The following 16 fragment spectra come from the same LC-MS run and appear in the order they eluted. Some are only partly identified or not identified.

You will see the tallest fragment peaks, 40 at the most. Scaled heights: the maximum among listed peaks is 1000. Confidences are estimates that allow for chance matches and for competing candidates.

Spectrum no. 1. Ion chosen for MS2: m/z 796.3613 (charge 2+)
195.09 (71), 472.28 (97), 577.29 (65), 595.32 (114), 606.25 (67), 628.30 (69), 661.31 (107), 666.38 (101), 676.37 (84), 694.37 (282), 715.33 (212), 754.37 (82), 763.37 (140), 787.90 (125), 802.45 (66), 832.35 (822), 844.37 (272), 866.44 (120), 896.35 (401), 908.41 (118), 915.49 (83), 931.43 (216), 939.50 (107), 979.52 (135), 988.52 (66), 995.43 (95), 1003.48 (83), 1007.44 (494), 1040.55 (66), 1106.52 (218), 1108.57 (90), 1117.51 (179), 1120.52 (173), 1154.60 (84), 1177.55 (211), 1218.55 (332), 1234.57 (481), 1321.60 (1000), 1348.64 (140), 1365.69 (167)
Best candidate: HGITWVPEEC[+57.0215]SM[+15.9949]K isolated at M+2 (low)
Annotation: 195.09 [b2], 577.29 [b5-18], 606.25 [y5-64], 694.37 [b6], 832.35 [y7-64], 896.35 [y7], 995.43 [y8], 1117.51 [y9-64], 1218.55 [y10-64]

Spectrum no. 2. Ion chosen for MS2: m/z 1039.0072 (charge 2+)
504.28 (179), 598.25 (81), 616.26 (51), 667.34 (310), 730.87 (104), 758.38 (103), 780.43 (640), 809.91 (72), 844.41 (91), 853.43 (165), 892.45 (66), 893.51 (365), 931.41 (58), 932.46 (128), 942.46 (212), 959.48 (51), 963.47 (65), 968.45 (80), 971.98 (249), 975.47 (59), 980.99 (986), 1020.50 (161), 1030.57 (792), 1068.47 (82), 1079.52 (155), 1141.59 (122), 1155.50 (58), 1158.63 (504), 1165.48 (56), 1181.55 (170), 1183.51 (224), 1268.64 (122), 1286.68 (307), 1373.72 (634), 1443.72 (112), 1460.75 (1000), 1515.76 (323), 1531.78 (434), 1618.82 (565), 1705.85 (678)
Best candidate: DPGTSSASSQQHILYTVER isolated at M+1 (high)
Bond coverage: 14 of 18
Order not fixed by the main ion series: G3-T4, T16-R19
Annotation: 504.28 [y4], 598.25 [b7-18], 616.26 [b7], 667.34 [y5], 730.87 [y12(2+)], 780.43 [y6], 809.91 [y14(2+)], 853.43 [y15(2+)], 893.51 [y7], 932.46 [y17(2+)], 971.98 [y18-18(2+)], 980.99 [y18(2+)], 1030.57 [y8], 1141.59 [y9-17], 1155.50 [a12], 1158.63 [y9], 1165.48 [b12-18], 1183.51 [b12], 1286.68 [y10], 1373.72 [y11], 1443.72 [y12-17], 1460.75 [y12], 1531.78 [y13], 1618.82 [y14], 1705.85 [y15]

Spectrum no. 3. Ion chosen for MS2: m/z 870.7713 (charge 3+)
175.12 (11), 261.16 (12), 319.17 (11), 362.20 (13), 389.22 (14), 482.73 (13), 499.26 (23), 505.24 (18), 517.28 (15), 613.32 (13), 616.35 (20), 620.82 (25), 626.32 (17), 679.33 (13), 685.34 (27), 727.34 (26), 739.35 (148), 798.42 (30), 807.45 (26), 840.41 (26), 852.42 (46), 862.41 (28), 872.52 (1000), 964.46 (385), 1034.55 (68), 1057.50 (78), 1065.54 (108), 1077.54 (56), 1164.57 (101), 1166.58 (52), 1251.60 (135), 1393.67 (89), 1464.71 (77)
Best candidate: FLQQVQQNSAAAASSLPQPHADSGR isolated at M+2 (fairly high)
Bond coverage: 14 of 24
Order not fixed by the main ion series: F1-L2, Q6-A10, P17-Q18, P19-H20, A21-D22, S23-G24
Annotation: 175.12 [y1], 261.16 [b2], 319.17 [y3], 389.22 [b3], 482.73 [y9(2+)], 499.26 [b4-18], 505.24 [y5], 517.28 [b4], 616.35 [b5], 626.32 [y12(2+)], 739.35 [y7], 964.46 [y9], 1077.54 [y10], 1164.57 [y11], 1251.60 [y12], 1393.67 [y14], 1464.71 [y15]

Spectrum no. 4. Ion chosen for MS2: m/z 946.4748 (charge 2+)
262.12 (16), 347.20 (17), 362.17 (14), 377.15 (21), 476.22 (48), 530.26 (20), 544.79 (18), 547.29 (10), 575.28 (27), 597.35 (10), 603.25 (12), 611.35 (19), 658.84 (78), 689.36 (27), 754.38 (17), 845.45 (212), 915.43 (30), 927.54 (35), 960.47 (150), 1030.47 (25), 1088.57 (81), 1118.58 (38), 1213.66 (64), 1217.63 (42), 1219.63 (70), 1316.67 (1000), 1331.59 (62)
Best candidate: VDFNVPMKDGVVQDATR isolated at M+1 (high)
Bond coverage: 8 of 16
Order not fixed by the main ion series: V1-F3, P6-M7, G10-V11, V12-D14, A15-R17
Annotation: 262.12 [int FN], 347.20 [y3], 362.17 [b3], 377.15 [int DFN], 476.22 [b4], 544.79 [y10(2+)], 547.29 [a5], 575.28 [b5], 658.84 [y12(2+)], 689.36 [y6], 845.45 [y8], 960.47 [y9], 1088.57 [y10], 1316.67 [y12]

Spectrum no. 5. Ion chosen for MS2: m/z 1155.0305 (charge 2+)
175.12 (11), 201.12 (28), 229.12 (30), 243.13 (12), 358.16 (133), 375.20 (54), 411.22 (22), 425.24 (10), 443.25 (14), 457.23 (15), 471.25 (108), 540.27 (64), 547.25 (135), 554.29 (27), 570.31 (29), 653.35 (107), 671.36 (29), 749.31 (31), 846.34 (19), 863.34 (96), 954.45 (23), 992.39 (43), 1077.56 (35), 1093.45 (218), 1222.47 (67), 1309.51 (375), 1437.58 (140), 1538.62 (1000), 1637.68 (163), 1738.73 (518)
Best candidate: DLELVTVTQSETENSDGDAER isolated at M+1 (high)
Bond coverage: 16 of 20
Order not fixed by the main ion series: D1-L2, S15-D16, G17-D18, A19-E20
Annotation: 175.12 [y1], 201.12 [a2], 229.12 [b2], 243.13 [int LE], 358.16 [b3], 375.20 [y3], 443.25 [a4], 471.25 [b4], 547.25 [y5], 570.31 [b5], 653.35 [b6-18], 671.36 [b6], 749.31 [y7], 846.34 [y8-17], 863.34 [y8], 992.39 [y9], 1093.45 [y10], 1222.47 [y11], 1309.51 [y12], 1437.58 [y13], 1538.62 [y14], 1637.68 [y15], 1738.73 [y16]

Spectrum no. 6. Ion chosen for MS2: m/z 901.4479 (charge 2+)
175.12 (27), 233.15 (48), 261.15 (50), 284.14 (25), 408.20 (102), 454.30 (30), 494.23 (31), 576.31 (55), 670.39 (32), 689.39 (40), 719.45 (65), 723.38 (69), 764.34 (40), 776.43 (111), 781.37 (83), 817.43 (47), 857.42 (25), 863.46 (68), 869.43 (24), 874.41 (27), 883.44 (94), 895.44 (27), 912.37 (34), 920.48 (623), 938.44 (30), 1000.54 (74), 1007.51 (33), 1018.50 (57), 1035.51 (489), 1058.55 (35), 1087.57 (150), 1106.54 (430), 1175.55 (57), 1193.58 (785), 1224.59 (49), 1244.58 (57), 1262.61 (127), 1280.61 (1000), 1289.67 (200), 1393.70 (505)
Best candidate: LFM[+15.9949]LSSADGSSLSSQVR isolated at M+1 (high)
Bond coverage: 11 of 16
Order not fixed by the main ion series: L1-M3, S13-V16
Annotation: 175.12 [y1], 408.20 [b3], 576.31 [y5], 689.39 [y6], 776.43 [y7], 863.46 [y8], 920.48 [y9], 1035.51 [y10], 1106.54 [y11], 1193.58 [y12], 1262.61 [y13-18], 1280.61 [y13], 1393.70 [y14]

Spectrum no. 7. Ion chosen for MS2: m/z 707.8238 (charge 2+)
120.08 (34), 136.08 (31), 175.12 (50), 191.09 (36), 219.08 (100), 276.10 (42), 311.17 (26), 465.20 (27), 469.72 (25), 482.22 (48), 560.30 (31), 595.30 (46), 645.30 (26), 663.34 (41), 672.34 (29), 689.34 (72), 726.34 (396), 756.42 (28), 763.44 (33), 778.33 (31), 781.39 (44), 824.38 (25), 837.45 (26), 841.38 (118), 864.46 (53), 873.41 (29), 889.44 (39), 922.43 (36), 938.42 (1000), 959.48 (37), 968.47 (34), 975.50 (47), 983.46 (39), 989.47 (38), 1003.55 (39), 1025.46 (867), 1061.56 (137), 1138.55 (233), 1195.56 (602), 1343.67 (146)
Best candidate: M[+15.9949]AGLSPDMIFC[+57.0215]R isolated at M+1 (high)
Bond coverage: 8 of 11
Order not fixed by the main ion series: M1-A2, P6-D7, F10-C11
Annotation: 120.08 [imm(F)], 175.12 [y1], 191.09 [a2], 219.08 [b2], 276.10 [b3], 465.20 [y3-17], 469.72 [y7(2+)], 482.22 [y3], 595.30 [y4], 726.34 [y5], 938.42 [y7], 1025.46 [y8], 1138.55 [y9], 1195.56 [y10]

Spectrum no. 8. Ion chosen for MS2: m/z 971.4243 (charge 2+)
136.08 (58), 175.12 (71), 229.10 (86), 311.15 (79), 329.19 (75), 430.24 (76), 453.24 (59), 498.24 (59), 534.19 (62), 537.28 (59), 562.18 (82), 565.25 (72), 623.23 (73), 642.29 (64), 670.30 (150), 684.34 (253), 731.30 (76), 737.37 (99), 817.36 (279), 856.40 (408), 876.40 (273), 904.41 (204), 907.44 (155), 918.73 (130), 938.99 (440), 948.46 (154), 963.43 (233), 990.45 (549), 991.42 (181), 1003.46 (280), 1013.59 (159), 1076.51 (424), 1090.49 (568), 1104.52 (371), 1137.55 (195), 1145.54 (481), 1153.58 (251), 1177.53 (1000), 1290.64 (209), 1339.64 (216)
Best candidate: AEGDDYLSSFGDFGVGHPA isolated at M+1 (fairly high)
Bond coverage: 7 of 18
Order not fixed by the main ion series: A1-Y6, G11-D12, G14-A19
Annotation: 136.08 [imm(Y)], 537.28 [y6], 684.34 [y7], 856.40 [y9], 1003.46 [y10], 1090.49 [y11], 1177.53 [y12], 1290.64 [y13]

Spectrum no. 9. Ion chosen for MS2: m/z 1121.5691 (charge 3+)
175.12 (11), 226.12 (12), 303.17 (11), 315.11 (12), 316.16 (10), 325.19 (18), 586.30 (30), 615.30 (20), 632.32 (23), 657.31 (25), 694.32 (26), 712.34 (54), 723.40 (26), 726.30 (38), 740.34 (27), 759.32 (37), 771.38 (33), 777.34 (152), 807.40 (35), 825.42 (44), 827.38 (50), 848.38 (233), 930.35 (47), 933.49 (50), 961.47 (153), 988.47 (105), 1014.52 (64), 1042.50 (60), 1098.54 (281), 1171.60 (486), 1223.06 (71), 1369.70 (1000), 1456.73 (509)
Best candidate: GNTQGLLSAPNLPGC[+57.0215]SPAGLSPTPLLASEEEQR isolated at M+1 (medium); GN[+0.9840]TQGLLSAPNLPGC[+57.0215]SPAGLSPTPLLASEEEQR (very low)
The extra dalton could be deamidation or an isotope peak.
Annotation under the best match: 175.12 [y1], 226.12 [int PAG], 325.19 [int PNL], 586.30 [y10(2+)], 759.32 [y6-18], 777.34 [y6], 825.42 [b9-17], 848.38 [y7], 961.47 [y8], 1098.54 [y21(2+)], 1171.60 [y10], 1369.70 [y12], 1456.73 [y13]

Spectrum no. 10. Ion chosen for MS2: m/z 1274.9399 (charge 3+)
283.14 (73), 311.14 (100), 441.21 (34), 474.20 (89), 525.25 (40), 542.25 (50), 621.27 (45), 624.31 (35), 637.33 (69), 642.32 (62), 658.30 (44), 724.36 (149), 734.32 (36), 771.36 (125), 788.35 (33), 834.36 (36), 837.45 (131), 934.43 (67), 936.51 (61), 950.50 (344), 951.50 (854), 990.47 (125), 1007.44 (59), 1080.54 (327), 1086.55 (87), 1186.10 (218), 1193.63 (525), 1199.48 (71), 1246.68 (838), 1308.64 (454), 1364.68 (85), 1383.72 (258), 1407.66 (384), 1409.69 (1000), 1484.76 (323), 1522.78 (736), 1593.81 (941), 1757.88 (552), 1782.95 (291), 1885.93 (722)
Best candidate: YFYFC[+57.0215]QVSGGLEAEC[+57.0215]EVGLQTHPNVVLSSQQFK isolated at M+1 (fairly high)
Bond coverage: 13 of 32
Order not fixed by the main ion series: Y1-F2, C5-V7, S8-E12, A13-V17, G18-Q20, P23-V25, S29-K33
Annotation: 283.14 [a2], 311.14 [b2], 474.20 [b3], 621.27 [b4], 637.33 [y5], 724.36 [y6], 837.45 [y7], 936.51 [y8], 1186.10 [y21(2+)], 1246.68 [y11], 1383.72 [y12], 1407.66 [y26(2+)], 1484.76 [y13], 1782.95 [y16]

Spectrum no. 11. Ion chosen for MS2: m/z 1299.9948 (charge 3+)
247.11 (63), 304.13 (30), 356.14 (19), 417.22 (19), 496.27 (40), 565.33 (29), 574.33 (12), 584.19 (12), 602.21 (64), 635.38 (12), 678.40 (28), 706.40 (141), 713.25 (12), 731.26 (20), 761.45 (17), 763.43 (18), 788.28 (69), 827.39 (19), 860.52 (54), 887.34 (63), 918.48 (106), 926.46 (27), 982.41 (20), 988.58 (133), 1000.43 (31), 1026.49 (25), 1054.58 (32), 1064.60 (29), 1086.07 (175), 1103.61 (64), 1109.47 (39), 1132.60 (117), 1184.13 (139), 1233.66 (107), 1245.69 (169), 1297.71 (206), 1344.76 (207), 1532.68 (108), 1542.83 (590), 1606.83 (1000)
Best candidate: RGPANPLPDTIIVM[+15.9949]DPKPEIPVVQPEEMDEGVLGPM isolated at M+1 (fairly high)
Bond coverage: 14 of 35
Order not fixed by the main ion series: R1-N5, P6-L7, P8-D9, T10-I11, M14-D15, P16-I20, P21-V22, P25-V32, P35-M36
Annotation: 247.11 [y2], 304.13 [y3], 356.14 [int PEE], 417.22 [y4], 496.27 [b5], 565.33 [int PKPEI], 602.21 [int PEEMD], 635.38 [int PEIPVV], 678.40 [a7], 706.40 [b7], 731.26 [int PEEMDE], 918.48 [b9], 1086.07 [b20(2+)], 1132.60 [b11], 1184.13 [b22(2+)], 1233.66 [b23(2+)], 1245.69 [b12], 1297.71 [b24(2+)], 1344.76 [b13], 1542.83 [b15-64], 1606.83 [b15]

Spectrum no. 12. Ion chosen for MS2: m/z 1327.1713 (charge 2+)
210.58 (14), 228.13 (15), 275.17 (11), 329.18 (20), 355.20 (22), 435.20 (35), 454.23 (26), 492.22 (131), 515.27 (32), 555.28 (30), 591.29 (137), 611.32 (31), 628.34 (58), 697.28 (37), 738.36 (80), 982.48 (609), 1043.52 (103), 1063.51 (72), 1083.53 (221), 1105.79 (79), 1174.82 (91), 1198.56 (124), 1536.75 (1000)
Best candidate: WTLNLATSDLPLQDTPFFVGC[+57.0215]QK isolated at M+2 (high)
Bond coverage: 11 of 22
Order not fixed by the main ion series: W1-N4, A6-L10, P11-Q13, P16-F17, Q22-K23
Annotation: 228.13 [int LN], 275.17 [y2], 329.18 [int TLN], 435.20 [y3], 454.23 [int PLQD], 492.22 [y4], 515.27 [b4], 555.28 [int PLQDT], 591.29 [y5], 611.32 [b5-17], 628.34 [b5], 738.36 [y6], 982.48 [y8], 1083.53 [y9], 1198.56 [y10], 1536.75 [y13]

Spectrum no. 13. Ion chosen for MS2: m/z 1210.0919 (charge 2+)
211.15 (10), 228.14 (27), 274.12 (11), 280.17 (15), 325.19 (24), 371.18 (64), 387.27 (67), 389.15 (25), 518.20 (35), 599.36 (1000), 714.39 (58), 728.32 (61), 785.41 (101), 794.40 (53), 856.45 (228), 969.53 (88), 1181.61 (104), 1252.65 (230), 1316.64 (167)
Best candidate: INPLC[+57.0215]LDEFAEM[+15.9949]LAADPDLVR isolated at M+1 (fairly high)
Bond coverage: 9 of 20
Order not fixed by the main ion series: I1-N2, L4-F9, A10-M12, P17-D18, L19-R21
Annotation: 211.15 [int PL], 228.14 [b2], 274.12 [int LC[+57.0215]], 325.19 [b3], 371.18 [int PLC[+57.0215]], 387.27 [y3], 599.36 [y5], 714.39 [y6], 785.41 [y7], 856.45 [y8], 969.53 [y9], 1252.65 [y12-64], 1316.64 [y12]

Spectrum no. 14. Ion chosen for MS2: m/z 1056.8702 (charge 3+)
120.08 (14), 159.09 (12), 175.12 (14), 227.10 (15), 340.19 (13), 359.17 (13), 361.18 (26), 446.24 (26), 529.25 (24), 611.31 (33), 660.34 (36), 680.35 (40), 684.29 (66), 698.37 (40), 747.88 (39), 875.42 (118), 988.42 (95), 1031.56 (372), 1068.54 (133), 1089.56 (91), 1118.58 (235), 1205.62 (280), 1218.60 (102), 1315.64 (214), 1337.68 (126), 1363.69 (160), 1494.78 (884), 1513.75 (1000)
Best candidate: LLLEGGDLAGEEELTLPTPETLTNALDGER isolated at M+2 (fairly high)
Bond coverage: 9 of 29
Order not fixed by the main ion series: L1-D7, L8-L16, P17-T18, T21-L22, T23-N24, A25-D27, G28-E29
Annotation: 175.12 [y1], 361.18 [y3], 660.34 [y6], 698.37 [b7], 875.42 [y8], 1089.56 [y10], 1218.60 [y11], 1315.64 [y12], 1513.75 [y14]

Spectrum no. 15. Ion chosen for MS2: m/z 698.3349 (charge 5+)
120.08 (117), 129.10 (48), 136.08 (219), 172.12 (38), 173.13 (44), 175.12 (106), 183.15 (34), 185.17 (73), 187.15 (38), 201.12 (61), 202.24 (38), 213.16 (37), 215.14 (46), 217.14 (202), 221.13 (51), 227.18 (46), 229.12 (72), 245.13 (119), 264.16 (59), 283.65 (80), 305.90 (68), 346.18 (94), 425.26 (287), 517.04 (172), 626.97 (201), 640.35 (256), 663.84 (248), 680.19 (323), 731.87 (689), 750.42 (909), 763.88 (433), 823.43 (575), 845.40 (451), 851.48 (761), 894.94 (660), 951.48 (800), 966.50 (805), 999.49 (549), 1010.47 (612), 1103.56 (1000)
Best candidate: MLTPMEVAHSFVYQYYYM[+15.9949]LHDTPLDLHR isolated at M+1 (fairly high)
Bond coverage: 11 of 27
Order not fixed by the main ion series: M1-L2, P4-H9, S10-Y15, Y17-L19, P23-D25, L26-H27
Annotation: 120.08 [imm(F)], 136.08 [imm(Y)], 175.12 [y1], 187.15 [int LT-28], 201.12 [int EV-28], 215.14 [int LT], 217.14 [a2], 229.12 [int EV], 245.13 [b2], 346.18 [b3], 425.26 [y3], 750.42 [y6], 763.88 [y12(2+)], 845.40 [y13(2+)], 851.48 [y7], 966.50 [y8], 1010.47 [b9], 1103.56 [y9]

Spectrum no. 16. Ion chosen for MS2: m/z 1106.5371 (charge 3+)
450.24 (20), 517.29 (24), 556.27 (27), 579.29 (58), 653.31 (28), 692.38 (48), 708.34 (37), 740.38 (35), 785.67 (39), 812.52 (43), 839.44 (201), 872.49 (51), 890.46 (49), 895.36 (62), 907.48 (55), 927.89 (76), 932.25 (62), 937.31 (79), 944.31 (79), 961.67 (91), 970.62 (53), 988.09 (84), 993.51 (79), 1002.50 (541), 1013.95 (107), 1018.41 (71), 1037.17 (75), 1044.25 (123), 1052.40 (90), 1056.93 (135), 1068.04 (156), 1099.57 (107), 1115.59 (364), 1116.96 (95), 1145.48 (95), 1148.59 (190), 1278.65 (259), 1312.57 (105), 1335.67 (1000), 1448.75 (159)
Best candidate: LM[+15.9949]DETNKFTDTPESLELGYLYFLEQFR isolated at M+2 (fairly high)
Bond coverage: 10 of 26
Order not fixed by the main ion series: L1-T11, P12-E16, Q25-R27
Annotation: 450.24 [y3], 579.29 [y4], 692.38 [y5], 839.44 [y6], 993.51 [y16-18(2+)], 1002.50 [y7], 1115.59 [y8], 1278.65 [y9], 1312.57 [b11], 1335.67 [y10], 1448.75 [y11]

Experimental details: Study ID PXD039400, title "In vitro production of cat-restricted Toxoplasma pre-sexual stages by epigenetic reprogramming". Organisms in this study: Homo sapiens and Toxoplasma gondii RH. Experimental condition: strain: RH AP2XII-1 mAID / AP2XI-2 mAID; material: infected human foreskin fibroblast cells; genotype: AP2XII-1 and AP2XI-2 conditional double knockdown (auxin-inducible degron); treatment: indole-3-acetic acid (AP2 depletion); time: 48 h; medium: DMEM with 10% fetal bovine serum. The digesting enzyme was trypsin. Instrument for these spectra: Q Exactive HF.